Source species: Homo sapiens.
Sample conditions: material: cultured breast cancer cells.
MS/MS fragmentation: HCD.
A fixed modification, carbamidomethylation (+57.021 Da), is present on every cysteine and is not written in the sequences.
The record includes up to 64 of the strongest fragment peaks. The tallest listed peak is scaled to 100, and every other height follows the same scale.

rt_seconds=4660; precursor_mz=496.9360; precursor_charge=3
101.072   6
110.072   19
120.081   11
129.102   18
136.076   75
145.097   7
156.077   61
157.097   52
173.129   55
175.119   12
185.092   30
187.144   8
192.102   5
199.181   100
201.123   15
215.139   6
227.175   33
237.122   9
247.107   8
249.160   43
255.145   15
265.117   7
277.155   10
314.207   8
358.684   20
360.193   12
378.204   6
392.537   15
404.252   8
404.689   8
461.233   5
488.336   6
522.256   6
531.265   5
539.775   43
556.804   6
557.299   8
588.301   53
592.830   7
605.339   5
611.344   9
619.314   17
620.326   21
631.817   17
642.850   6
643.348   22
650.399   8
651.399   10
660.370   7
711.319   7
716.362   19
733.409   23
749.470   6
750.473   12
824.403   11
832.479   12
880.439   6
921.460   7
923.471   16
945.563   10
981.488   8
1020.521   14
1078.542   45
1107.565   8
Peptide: LISPPTNFNHLVH - secure
PTMs: none
Share of listed intensity explained: 39%
Peaks accounted for:
110.07 imm(H)
120.08 imm(F)
156.08 y1
199.18 a2
227.18 b2
255.15 y2
314.21 b3
392.54 y10^3+
531.27 y9-17^2+
539.78 y9^2+
588.30 y10^2+
631.82 y11^2+
711.32 internal PTNFNH
880.44 y7
981.49 y8
1078.54 y9